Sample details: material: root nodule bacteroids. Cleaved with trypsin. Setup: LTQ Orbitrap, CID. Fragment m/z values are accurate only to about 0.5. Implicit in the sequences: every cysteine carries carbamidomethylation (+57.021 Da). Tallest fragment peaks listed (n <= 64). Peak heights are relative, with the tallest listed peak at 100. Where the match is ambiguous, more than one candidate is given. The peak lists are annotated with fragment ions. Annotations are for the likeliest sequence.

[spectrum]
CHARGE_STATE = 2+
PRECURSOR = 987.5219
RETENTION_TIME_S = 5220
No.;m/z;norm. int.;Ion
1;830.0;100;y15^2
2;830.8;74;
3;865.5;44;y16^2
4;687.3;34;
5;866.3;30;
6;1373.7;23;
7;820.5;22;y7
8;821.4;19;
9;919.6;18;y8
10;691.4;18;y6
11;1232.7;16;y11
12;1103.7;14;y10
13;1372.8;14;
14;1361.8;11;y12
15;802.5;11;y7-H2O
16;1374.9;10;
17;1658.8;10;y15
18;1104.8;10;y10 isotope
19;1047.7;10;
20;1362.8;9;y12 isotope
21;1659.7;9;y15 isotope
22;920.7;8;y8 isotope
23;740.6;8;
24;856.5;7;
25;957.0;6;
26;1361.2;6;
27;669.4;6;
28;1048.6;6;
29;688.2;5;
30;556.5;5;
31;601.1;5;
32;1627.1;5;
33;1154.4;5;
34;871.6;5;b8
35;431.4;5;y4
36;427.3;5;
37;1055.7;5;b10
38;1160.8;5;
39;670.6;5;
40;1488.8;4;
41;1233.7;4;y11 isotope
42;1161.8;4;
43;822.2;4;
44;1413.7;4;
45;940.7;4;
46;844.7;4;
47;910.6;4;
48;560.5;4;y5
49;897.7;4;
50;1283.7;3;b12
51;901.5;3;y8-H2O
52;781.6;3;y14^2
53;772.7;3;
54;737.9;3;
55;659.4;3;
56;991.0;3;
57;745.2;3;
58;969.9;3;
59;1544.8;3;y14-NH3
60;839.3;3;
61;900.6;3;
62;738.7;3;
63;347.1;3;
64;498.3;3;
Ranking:
1) MIAPSLEEIAVEMEGKVK (0.99)
Precursor mass error: +4.0 ppm | Cleavages seen: 11 of 17 | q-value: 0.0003